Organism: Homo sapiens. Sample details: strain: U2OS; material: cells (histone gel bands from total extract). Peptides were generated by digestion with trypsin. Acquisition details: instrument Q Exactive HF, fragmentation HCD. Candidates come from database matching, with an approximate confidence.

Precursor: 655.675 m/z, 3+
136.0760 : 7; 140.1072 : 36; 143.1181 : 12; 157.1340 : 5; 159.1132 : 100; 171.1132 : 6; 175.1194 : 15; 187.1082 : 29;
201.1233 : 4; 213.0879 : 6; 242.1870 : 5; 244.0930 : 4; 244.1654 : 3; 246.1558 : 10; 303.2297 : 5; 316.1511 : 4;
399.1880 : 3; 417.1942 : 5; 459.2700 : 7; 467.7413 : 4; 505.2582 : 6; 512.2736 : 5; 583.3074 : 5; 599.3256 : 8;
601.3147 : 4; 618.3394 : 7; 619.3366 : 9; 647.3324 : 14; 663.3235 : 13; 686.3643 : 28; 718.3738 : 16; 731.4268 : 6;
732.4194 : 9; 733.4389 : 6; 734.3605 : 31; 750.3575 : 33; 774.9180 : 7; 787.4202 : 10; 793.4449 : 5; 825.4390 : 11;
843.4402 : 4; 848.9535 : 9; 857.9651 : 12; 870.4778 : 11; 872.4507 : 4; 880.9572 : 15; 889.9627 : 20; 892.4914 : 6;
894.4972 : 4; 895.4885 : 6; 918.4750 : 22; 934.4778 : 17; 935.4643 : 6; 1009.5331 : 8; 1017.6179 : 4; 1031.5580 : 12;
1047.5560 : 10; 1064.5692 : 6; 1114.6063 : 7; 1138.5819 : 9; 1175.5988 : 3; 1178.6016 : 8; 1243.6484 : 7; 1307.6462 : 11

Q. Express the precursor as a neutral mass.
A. 1964.003 Da, the result of (m/z minus 1.00728) times 3.

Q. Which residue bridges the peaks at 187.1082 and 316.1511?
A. Delta = 129.0429; match: glutamate (E) (residue mass 129.0426).

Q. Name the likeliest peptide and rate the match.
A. SVETLKEMIK(prop)SGM(ox)NVAR
Posterior probability: 90%

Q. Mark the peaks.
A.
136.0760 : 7 n/a; 140.1072 : 36 n/a; 143.1181 : 12 internal-VA-28; 157.1340 : 5 n/a; 159.1132 : 100 a2; 171.1132 : 6 internal-VA; 175.1194 : 15 y1; 187.1082 : 29 b2;
201.1233 : 4 n/a; 213.0879 : 6 n/a; 242.1870 : 5 internal-LK; 244.0930 : 4 n/a; 244.1654 : 3 n/a; 246.1558 : 10 y2; 303.2297 : 5 n/a; 316.1511 : 4 b3;
399.1880 : 3 b4-18; 417.1942 : 5 b4; 459.2700 : 7 y4; 467.7413 : 4 y8^2; 505.2582 : 6 n/a; 512.2736 : 5 b5-18; 583.3074 : 5 n/a; 599.3256 : 8 b10-18^2;
601.3147 : 4 n/a; 618.3394 : 7 n/a; 619.3366 : 9 n/a; 647.3324 : 14 n/a; 663.3235 : 13 y6; 686.3643 : 28 n/a; 718.3738 : 16 y12^2; 731.4268 : 6 n/a;
732.4194 : 9 n/a; 733.4389 : 6 n/a; 734.3605 : 31 n/a; 750.3575 : 33 y7; 774.9180 : 7 y13^2; 787.4202 : 10 b7; 793.4449 : 5 y14-64^2; 825.4390 : 11 y14^2;
843.4402 : 4 n/a; 848.9535 : 9 n/a; 857.9651 : 12 y15-64^2; 870.4778 : 11 y8-64; 872.4507 : 4 n/a; 880.9572 : 15 y15-18^2; 889.9627 : 20 y15^2; 892.4914 : 6 n/a;
894.4972 : 4 n/a; 895.4885 : 6 n/a; 918.4750 : 22 n/a; 934.4778 : 17 y8; 935.4643 : 6 n/a; 1009.5331 : 8 n/a; 1017.6179 : 4 n/a; 1031.5580 : 12 n/a;
1047.5560 : 10 y9; 1064.5692 : 6 n/a; 1114.6063 : 7 y10-64; 1138.5819 : 9 n/a; 1175.5988 : 3 n/a; 1178.6016 : 8 y10; 1243.6484 : 7 y11-64; 1307.6462 : 11 y11